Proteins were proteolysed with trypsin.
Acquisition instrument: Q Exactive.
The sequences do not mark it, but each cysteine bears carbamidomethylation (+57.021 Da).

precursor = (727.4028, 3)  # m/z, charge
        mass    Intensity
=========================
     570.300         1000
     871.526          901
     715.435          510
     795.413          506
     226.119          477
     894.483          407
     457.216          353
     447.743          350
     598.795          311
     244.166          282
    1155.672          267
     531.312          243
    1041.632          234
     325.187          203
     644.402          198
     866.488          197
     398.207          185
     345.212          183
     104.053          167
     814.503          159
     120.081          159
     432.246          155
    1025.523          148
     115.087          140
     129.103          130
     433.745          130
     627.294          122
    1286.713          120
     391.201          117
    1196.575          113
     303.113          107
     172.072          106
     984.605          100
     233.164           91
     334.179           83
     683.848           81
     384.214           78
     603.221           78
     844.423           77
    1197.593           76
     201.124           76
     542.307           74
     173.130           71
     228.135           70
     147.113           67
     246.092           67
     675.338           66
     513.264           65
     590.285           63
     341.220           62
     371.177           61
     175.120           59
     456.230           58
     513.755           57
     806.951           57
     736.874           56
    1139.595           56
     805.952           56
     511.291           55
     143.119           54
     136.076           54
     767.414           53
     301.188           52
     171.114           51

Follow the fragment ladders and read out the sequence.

The 3+ precursor at m/z 727.4028 corresponds to a neutral mass of 2179.187 Da.

y ladder from the C-terminus, baseline water + proton = 19.018:
y1 147.113: +128.095 = K
y2 244.166: +97.053 = P
y3 345.212: +101.046 = T
y4 432.246: +87.034 = S
y5 531.312: +99.066 = V
y6 644.402: +113.090 = L/I
y7 715.435: +71.033 = A
y8 814.503: +99.068 = V
y9 871.526: +57.023 = G
y10 984.605: +113.079 = L/I
y11 1041.632: +57.027 = G
y12 1155.672: +114.040 = N
y13 1286.713: +131.041 = M
What remains between the final y ion and the whole peptide (MH+)? 893.48 = a gap (residues unknown)

Take a proton (1.007) as the start and read the b series from the N-terminus:
b(n) 457.216: +456.209 = a gap (residues unknown)
b(n) 570.300: +113.084 = L/I
b(n) 795.413: +225.113 = possibly P + Q
b(n) 894.483: +99.070 = V
b(n) 1025.523: +131.040 = M
b(n) 1196.575: +171.052 = possibly G + N

Putting the steps together: [456.209]L[225.113]VMNGLGVALVSTPK. This is not a full sequence. Mass does not tell L from I, so L stands for either.

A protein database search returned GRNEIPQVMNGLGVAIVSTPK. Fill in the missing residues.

456.209 = GRNE (calculated 456.208)
225.113 = PQ (calculated 225.111)
Whole peptide: calculated 2179.178 Da, measured 2179.187.

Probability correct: 0.99
Assigned peaks:
mz,ion
147.113,y1
244.166,y2
345.212,y3
432.246,y4
531.312,y5
644.402,y6
715.435,y7
814.503,y8
871.526,y9
984.605,y10
1041.632,y11
1155.672,y12
1286.713,y13
805.952,y16^2+
457.216,b4
570.300,b5
334.179,b6^2+
795.413,b7
398.207,b7^2+
894.483,b8
447.743,b8^2+
1025.523,b9
513.264,b9^2+
1196.575,b11
598.795,b11^2+
683.848,b13^2+
129.103,y1-18
590.285,b11-17^2+
675.338,b13-17^2+
542.307,a5
767.414,a7
866.488,a8
143.119,internal-GL-28
171.114,internal-GL
172.072,internal-NG
226.119,internal-PQ
228.135,internal-QV
246.092,internal-MN
303.113,internal-MNG
325.187,internal-PQV
341.220,internal-LGVA
456.230,internal-PQVM
627.294,internal-PQVMNG
104.053,Imm-M